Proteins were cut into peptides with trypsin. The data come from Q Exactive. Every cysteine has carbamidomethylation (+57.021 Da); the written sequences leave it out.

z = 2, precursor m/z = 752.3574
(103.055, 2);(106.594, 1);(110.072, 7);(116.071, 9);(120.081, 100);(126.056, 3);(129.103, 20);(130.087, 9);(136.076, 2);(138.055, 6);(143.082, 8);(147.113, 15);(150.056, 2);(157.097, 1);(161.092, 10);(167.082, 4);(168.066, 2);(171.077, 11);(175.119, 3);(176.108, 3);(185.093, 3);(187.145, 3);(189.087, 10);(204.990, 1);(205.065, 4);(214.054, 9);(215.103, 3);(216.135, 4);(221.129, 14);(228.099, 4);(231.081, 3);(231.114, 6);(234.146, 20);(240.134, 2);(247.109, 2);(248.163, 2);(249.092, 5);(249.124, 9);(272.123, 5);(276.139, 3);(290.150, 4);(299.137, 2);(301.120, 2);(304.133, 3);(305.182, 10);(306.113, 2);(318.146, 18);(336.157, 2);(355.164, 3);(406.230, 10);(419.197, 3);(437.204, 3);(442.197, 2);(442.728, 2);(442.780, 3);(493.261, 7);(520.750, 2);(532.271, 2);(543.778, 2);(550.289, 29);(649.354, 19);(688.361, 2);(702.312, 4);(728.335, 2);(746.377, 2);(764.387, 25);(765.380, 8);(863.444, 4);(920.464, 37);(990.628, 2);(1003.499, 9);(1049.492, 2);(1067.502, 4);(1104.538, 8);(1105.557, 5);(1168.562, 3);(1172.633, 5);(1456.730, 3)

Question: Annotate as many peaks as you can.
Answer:
120.081: imm(F)
129.103: y1-H2O
130.087: y1-NH3
147.113: y1
157.097: internal-GV
161.092: a2
171.077: b2-H2O
189.087: b2
205.065: internal-M(+15.99)G
215.103: internal-VD
216.135: y2-H2O
221.129: internal-TF-CO
231.081: internal-TM(+15.99)-H2O
231.114: internal-TF-H2O
234.146: y2
249.092: internal-TM(+15.99)
249.124: internal-TF
272.123: internal-GVD
304.133: internal-M(+15.99)GV
305.182: y3
306.113: internal-TM(+15.99)G
318.146: b3-H2O
336.157: b3
406.230: y4
419.197: b4-H2O
437.204: b4
493.261: y5
532.271: y6-H2O
550.289: y6
649.354: y7
746.377: y8-H2O
764.387: y8
863.444: y9
920.464: y10
1049.492: y11-H2O
1067.502: y11
1168.562: y12

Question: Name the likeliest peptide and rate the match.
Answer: STFTM(+15.99)GVDVGSTASK
Confidence in the match: high, 99%

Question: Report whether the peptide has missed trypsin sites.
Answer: There are none.

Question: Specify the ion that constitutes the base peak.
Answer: The peak at m/z 120.081 is assigned to imm(F), which represents the immonium ion of phenylalanine.